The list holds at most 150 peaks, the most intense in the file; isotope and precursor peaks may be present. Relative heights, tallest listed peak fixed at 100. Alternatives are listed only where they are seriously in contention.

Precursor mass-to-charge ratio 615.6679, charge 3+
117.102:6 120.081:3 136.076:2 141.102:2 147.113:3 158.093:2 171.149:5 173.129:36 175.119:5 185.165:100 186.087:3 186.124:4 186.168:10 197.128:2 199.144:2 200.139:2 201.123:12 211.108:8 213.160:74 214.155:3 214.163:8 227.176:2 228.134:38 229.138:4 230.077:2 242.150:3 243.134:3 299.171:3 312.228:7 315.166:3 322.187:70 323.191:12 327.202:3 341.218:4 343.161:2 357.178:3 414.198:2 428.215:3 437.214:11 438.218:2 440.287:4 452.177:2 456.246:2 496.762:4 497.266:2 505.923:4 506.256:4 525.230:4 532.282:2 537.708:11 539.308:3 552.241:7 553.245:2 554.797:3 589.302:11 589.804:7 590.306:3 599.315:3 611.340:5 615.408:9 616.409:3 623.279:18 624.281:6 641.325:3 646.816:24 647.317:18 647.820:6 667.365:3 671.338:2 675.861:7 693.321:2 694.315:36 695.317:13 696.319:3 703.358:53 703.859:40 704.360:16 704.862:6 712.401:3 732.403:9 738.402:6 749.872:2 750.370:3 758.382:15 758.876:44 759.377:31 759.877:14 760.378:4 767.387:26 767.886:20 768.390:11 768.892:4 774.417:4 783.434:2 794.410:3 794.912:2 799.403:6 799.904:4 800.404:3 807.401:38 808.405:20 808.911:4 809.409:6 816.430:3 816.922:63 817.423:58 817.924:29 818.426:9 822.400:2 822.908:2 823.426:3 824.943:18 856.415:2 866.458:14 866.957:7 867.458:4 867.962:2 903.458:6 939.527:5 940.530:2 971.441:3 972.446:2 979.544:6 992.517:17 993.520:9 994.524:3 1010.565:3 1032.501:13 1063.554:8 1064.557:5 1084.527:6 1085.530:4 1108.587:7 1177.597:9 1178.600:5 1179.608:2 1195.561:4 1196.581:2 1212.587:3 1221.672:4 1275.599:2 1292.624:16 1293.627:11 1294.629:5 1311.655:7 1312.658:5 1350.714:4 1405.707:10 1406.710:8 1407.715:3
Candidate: LVVQIDNAK(cam)LAADDFR
Assignment confidence: 90%
Theoretical neutral mass: 1843.9792 Da | Matched intensity: 78% | Backbone bonds with an ion: 15 of 15 | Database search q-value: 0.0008
Ion assignments: 120.081 is immonium F; 158.093 is y(1)-NH3; 171.149 is internal-VV-CO; 175.119 is y(1); 185.165 is a(2); 186.087 is internal-NA; 186.168 is a(2) 13C; 199.144 is internal-VV; 200.139 is internal-VQ-CO; 213.160 is b(2); 214.155 is internal-QI-CO; 214.163 is b(2) 13C; 228.134 is internal-VQ; 229.138 is internal-VQ 13C; 230.077 is internal-DN; 242.150 is internal-QI; 312.228 is b(3); 322.187 is y(2); 323.191 is y(2) 13C; 327.202 is internal-VVQ; 341.218 is internal-VQI; 343.161 is internal-IDN; 357.178 is internal-QID; 414.198 is internal-IDNA; 437.214 is y(3); 438.218 is y(3) 13C; 440.287 is b(4); 456.246 is internal-VQID; 496.762 is y(8)^2+; 497.266 is y(8)^2+ 13C; 532.282 is y(9)^2+; 552.241 is y(4); 553.245 is y(4) 13C; 589.302 is y(10)^2+; 589.804 is y(10)^2+ 13C; 590.306 is y(10)^2+ 13C2; 623.279 is y(5); 624.281 is y(5) 13C; 646.816 is y(11)^2+; 647.317 is y(11)^2+ 13C; 647.820 is y(11)^2+ 13C2; 694.315 is y(6); 695.317 is y(6) 13C; 696.319 is y(6) 13C2; 703.358 is y(12)^2+; 703.859 is y(12)^2+ 13C; 704.360 is y(12)^2+ 13C2; 704.862 is y(12)^2+ 13C3; 758.382 is y(13)-H2O^2+; 758.876 is y(13)-NH3^2+; 759.377 is y(13)-NH3^2+ 13C; 759.877 is y(13)-NH3^2+ 13C2; 760.378 is y(13)-NH3^2+ 13C3; 767.387 is y(13)^2+; 767.886 is y(13)^2+ 13C; 768.390 is y(13)^2+ 13C2; 768.892 is y(13)^2+ 13C3; 807.401 is y(7); 808.405 is y(7) 13C; 809.409 is y(7) 13C2; 816.922 is y(14)^2+; 817.423 is y(14)^2+ 13C; 817.924 is y(14)^2+ 13C2; 818.426 is y(14)^2+ 13C3; 866.458 is y(15)^2+; 866.957 is y(15)^2+ 13C; 867.458 is y(15)^2+ 13C2; 867.962 is y(15)^2+ 13C3; 992.517 is y(8); 993.520 is y(8) 13C; 994.524 is y(8) 13C2; 1063.554 is y(9); 1064.557 is y(9) 13C; 1177.597 is y(10); 1178.600 is y(10) 13C; 1179.608 is y(10) 13C2; 1275.599 is y(11)-NH3; 1292.624 is y(11); 1293.627 is y(11) 13C; 1294.629 is y(11) 13C2; 1405.707 is y(12); 1406.710 is y(12) 13C; 1407.715 is y(12) 13C2

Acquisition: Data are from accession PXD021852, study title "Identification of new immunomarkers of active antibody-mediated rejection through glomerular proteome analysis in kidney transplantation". The sample derives from Homo sapiens. Sample conditions: material: laser-microdissected glomeruli from FFPE kidney allograft biopsy. Cleavage enzyme: trypsin. Tandem mass spectra were obtained on Orbitrap Fusion Lumos.